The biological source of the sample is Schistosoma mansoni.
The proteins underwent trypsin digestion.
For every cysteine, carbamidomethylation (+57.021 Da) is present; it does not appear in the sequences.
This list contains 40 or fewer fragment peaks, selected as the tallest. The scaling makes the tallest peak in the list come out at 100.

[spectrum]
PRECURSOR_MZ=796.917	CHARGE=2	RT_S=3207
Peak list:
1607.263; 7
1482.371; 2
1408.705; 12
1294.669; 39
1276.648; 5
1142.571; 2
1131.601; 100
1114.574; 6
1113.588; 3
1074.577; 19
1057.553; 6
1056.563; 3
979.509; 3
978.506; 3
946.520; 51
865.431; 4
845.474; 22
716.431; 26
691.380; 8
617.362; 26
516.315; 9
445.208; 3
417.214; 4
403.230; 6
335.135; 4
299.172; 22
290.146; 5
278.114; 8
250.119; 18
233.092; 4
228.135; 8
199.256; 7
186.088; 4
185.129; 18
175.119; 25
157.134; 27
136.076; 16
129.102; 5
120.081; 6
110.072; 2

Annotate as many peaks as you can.
136.076 Y immonium, 157.134 a2, 175.119 y1, 185.129 b2, 186.088 int GQ, 228.135 int LN, 250.119 int NY-CO, 278.114 int NY, 290.146 y2, 299.172 b3, 335.135 int NYG, 403.230 y3, 445.208 b4-NH3, 516.315 y4, 617.362 y5, 716.431 y6, 845.474 y7, 946.520 y8, 1056.563 y9-H2O, 1057.553 y9-NH3, 1074.577 y9, 1113.588 y10-H2O, 1114.574 y10-NH3, 1131.601 y10, 1276.648 y11-H2O, 1294.669 y11, 1408.705 y12

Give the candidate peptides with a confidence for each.
ALNYGQTEVTLLDR, 0.99

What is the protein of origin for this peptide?
Nuclear pore membrane glycoprotein gp210-related (A0A3Q0KNR4), residues 265 to 278.

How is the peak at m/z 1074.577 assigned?
m/z 1074.577: y9, the last 9 residues (QTEVTLLDR), charge 1+.

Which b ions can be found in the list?
b2 and b3.